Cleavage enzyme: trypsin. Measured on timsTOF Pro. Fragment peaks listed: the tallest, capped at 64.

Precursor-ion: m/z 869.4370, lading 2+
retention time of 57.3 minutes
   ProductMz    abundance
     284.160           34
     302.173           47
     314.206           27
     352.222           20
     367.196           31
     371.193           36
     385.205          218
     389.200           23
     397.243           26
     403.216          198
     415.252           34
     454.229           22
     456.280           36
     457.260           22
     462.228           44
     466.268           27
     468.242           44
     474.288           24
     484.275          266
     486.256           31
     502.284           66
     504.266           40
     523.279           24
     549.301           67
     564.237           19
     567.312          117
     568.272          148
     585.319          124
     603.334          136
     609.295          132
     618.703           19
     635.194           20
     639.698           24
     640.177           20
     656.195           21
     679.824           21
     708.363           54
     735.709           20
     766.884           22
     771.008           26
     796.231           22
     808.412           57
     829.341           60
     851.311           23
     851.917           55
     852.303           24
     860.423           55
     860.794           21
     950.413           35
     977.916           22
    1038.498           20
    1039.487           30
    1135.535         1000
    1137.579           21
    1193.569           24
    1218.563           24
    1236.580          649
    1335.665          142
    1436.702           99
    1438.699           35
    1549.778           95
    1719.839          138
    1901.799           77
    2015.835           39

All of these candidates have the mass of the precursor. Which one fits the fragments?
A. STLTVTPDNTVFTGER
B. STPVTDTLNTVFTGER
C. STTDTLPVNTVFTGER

A
Matched b and y ions stand at 14 for A, 7 for B and 4 for C.

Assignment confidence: very strong
Annotated peaks:
* 1135.54 = y10
* 1236.58 = y11
* 484.28 = b5-H2O
* 385.21 = b4-H2O
* 403.22 = b4
* 568.27 = y10++
* 1335.67 = y12
* 603.33 = b6
* 609.30 = y5
* 585.32 = b6-H2O
* 1436.70 = y13
* 1549.78 = y14
* 502.28 = b5
* 860.42 = p-H2O++
* 708.36 = y6
* 302.17 = b3
* 462.23 = y4
* 284.16 = b3-H2O
* 415.25 = TLTV internal
* 314.21 = LTV internal
* 474.29 = a5
* 1218.56 = y11-H2O
* 766.88 = y14-NH3++
* 1038.50 = y9